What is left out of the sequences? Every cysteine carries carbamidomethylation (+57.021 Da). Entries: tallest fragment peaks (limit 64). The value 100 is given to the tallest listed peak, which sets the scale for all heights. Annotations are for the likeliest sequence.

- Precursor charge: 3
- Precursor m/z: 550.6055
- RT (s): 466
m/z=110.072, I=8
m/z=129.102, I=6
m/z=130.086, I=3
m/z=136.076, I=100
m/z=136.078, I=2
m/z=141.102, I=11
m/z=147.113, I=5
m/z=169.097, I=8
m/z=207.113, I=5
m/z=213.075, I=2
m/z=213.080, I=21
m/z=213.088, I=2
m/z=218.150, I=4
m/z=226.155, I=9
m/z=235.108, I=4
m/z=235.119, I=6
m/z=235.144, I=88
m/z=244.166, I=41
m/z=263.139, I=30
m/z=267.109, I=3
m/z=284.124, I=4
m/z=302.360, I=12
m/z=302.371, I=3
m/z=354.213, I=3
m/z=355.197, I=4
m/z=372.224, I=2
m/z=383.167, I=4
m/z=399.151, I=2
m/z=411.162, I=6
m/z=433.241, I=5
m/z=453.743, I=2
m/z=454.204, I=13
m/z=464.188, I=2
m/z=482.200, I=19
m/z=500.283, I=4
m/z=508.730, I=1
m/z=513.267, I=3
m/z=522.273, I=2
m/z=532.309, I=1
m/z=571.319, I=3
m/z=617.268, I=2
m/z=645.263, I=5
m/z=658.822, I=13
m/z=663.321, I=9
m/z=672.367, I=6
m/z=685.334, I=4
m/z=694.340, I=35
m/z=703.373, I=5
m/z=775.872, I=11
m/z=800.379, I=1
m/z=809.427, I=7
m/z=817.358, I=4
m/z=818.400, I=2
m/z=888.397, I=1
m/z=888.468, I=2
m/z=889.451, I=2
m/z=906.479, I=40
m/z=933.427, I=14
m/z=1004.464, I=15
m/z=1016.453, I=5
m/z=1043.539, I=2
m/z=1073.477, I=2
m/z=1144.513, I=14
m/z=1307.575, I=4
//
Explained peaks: 110.07: imm(H); 129.10: y1-H2O; 130.09: y1-NH3; 136.08: imm(Y); 147.11: y1; 207.11: internal YA-CO; 226.16: y2-H2O; 235.11: internal YA; 235.12: internal HP; 235.14: a2; 244.17: y2; 263.14: b2; 267.11: internal EH; 354.21: y3-H2O; 355.20: y3-NH3; 372.22: y3; 411.16: internal GSEH; 453.74: y8(2+); 500.28: y4; 513.27: y9-H2O(2+); 522.27: y9(2+); 571.32: y5; 658.82: y12(2+); 663.32: internal PHTAQQ; 672.37: y6; 685.33: y13-H2O(2+); 694.34: y13(2+); 775.87: y14(2+); 809.43: y7; 888.47: y8-H2O; 889.45: y8-NH3; 906.48: y8; 1043.54: y9
Best hit: VYAGSEHPHTAQQPK (0.99)
Mods: none
Elemental formula: C72H108N22O23
Precursor mass error: -0.7 ppm
Bond coverage: 12 of 14
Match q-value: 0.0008
Source protein: Large ribosomal subunit protein uL13 (rplM, Q5ZS12)
Organism: Legionella pneumophila
Precursor neutral mass: 1648.795 Da
Order not fixed by the main ion series: G4-E6

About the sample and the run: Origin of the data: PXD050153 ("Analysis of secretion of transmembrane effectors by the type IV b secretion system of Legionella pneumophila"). Organism of origin: Legionella pneumophila. The protease used was trypsin. Fragmentation: HCD; instrument: Q Exactive.